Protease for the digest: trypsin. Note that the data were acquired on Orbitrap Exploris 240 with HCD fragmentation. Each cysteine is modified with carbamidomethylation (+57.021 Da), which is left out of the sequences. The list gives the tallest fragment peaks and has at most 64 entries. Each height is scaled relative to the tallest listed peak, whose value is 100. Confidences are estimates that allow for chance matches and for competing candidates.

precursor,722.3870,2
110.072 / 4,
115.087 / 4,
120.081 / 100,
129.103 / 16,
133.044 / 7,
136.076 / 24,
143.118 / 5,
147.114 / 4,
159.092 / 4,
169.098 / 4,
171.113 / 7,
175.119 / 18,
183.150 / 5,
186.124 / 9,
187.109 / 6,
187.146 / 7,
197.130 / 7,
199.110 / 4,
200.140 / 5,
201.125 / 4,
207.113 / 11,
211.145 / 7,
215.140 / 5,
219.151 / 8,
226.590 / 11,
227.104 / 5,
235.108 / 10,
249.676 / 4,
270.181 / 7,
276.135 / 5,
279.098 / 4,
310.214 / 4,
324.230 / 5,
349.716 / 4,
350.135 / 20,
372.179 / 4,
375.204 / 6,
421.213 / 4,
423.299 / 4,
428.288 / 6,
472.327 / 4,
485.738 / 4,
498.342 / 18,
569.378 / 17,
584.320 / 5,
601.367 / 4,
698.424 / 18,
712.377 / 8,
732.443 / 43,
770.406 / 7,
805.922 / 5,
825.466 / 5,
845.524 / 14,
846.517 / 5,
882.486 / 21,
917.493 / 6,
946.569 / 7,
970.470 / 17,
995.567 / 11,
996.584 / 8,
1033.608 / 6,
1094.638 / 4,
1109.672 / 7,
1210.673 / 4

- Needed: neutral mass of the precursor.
  Taking the proton mass 1.00728 off the m/z and then multiplying by 2 gives 1442.759 Da.

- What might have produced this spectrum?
  AYDVLGLYFGLGR
Chance of being right: 99%

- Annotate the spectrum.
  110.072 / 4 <unknown>,
115.087 / 4 <unknown>,
120.081 / 100 <Imm-F>,
129.103 / 16 <unknown>,
133.044 / 7 <unknown>,
136.076 / 24 <Imm-Y>,
143.118 / 5 <unknown>,
147.114 / 4 <unknown>,
159.092 / 4 <unknown>,
169.098 / 4 <unknown>,
171.113 / 7 <unknown>,
175.119 / 18 <y1>,
183.150 / 5 <unknown>,
186.124 / 9 <unknown>,
187.109 / 6 <unknown>,
187.146 / 7 <unknown>,
197.130 / 7 <unknown>,
199.110 / 4 <unknown>,
200.140 / 5 <unknown>,
201.125 / 4 <unknown>,
207.113 / 11 <a2>,
211.145 / 7 <unknown>,
215.140 / 5 <unknown>,
219.151 / 8 <unknown>,
226.590 / 11 <unknown>,
227.104 / 5 <unknown>,
235.108 / 10 <b2>,
249.676 / 4 <unknown>,
270.181 / 7 <int(VLG)>,
276.135 / 5 <unknown>,
279.098 / 4 <unknown>,
310.214 / 4 <unknown>,
324.230 / 5 <unknown>,
349.716 / 4 <unknown>,
350.135 / 20 <b3>,
372.179 / 4 <unknown>,
375.204 / 6 <int(FGLG)>,
421.213 / 4 <unknown>,
423.299 / 4 <unknown>,
428.288 / 6 <unknown>,
472.327 / 4 <unknown>,
485.738 / 4 <unknown>,
498.342 / 18 <unknown>,
569.378 / 17 <unknown>,
584.320 / 5 <unknown>,
601.367 / 4 <unknown>,
698.424 / 18 <unknown>,
712.377 / 8 <y6>,
732.443 / 43 <unknown>,
770.406 / 7 <unknown>,
805.922 / 5 <unknown>,
825.466 / 5 <y7>,
845.524 / 14 <unknown>,
846.517 / 5 <unknown>,
882.486 / 21 <y8>,
917.493 / 6 <unknown>,
946.569 / 7 <unknown>,
970.470 / 17 <unknown>,
995.567 / 11 <y9>,
996.584 / 8 <unknown>,
1033.608 / 6 <unknown>,
1094.638 / 4 <y10>,
1109.672 / 7 <unknown>,
1210.673 / 4 <unknown>

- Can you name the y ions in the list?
  y1, y6, y7, y8, y9 and y10.

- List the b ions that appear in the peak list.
  b2 and b3.

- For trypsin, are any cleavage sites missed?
  No site was missed.

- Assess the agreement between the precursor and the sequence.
  m/z calculated: 722.3852. Resulting error: +2.5 ppm.